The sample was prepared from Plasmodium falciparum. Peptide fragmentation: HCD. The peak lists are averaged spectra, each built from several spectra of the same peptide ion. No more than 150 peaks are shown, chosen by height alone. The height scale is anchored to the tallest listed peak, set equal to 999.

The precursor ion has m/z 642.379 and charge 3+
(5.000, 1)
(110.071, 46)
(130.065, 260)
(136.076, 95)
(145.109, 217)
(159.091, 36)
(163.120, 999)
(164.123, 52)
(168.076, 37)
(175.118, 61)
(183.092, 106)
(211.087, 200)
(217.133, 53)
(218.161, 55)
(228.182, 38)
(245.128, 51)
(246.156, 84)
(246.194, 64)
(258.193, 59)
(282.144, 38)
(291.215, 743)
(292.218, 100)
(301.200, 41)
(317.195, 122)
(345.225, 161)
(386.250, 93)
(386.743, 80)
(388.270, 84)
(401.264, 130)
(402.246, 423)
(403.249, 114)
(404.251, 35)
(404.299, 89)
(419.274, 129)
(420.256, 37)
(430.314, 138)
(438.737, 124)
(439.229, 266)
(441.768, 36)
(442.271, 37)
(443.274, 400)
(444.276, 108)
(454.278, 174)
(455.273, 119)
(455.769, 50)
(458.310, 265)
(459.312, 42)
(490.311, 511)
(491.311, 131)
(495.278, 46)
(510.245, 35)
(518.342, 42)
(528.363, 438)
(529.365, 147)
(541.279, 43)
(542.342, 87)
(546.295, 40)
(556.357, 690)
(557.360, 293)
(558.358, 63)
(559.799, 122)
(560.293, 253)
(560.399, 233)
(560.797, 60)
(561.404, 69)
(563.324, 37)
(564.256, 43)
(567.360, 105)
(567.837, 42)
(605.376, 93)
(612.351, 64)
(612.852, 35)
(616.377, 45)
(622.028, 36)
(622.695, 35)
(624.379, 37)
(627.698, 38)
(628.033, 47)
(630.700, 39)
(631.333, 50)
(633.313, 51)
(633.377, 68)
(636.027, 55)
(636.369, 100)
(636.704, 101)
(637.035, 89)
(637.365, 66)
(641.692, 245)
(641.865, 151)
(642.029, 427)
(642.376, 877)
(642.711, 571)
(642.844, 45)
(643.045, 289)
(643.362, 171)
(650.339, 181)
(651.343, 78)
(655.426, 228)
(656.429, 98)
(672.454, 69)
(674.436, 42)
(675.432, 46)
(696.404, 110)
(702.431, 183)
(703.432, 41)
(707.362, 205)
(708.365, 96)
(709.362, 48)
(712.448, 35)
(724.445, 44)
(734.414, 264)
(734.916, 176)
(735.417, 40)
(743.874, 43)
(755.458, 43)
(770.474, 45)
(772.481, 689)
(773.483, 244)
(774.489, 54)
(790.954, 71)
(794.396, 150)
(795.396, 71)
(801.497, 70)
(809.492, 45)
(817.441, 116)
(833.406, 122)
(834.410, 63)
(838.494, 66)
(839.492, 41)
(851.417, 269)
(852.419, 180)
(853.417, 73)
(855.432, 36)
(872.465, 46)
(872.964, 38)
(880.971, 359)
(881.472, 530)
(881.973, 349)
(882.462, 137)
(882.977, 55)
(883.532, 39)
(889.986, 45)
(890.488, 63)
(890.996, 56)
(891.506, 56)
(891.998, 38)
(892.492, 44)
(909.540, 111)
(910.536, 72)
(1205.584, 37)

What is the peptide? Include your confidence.
[iTRAQ4plex]-TVLPFVNTHPDK[iTRAQ4plex]LR (prob. 99%)

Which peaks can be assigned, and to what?
110.07	imm. H
145.11	whole tag
175.12	y(1)+
218.16	a(1)+
246.16	b(1)+
345.23	b(2)+
386.74	y(5)++
430.31	a(3)+
455.27	y(6)++
455.77	y(6)++ iso1
458.31	b(3)+
459.31	b(3)+ iso1
560.40	y(3)+
561.40	y(3)+ iso1
612.35	y(9)++
612.85	y(9)++ iso1
636.37	precursor-H2O+++
636.70	precursor-H2O+++ iso1
637.04	precursor-H2O+++ iso2
637.37	precursor-H2O+++ iso3
642.38	precursor+++
642.71	precursor+++ iso1
643.05	precursor+++ iso2
674.44	a(5)+
675.43	y(4)+
702.43	b(5)+
703.43	b(5)+ iso1
734.41	y(11)++
734.92	y(11)++ iso1
735.42	y(11)++ iso2
755.46	y(5)-NH3+
772.48	y(5)+
773.48	y(5)+ iso1
774.49	y(5)+ iso2
790.95	y(12)++
801.50	b(6)+
909.54	y(6)+
910.54	y(6)+ iso1

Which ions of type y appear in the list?
y1, y3, y4, y5, y6, y9, y11 and y12.

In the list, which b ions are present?
b1, b2, b3, b5 and b6.

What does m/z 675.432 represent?
The signal at m/z 675.432 is annotated y(4)+: the last 4 residues (DKLR), charge 1+.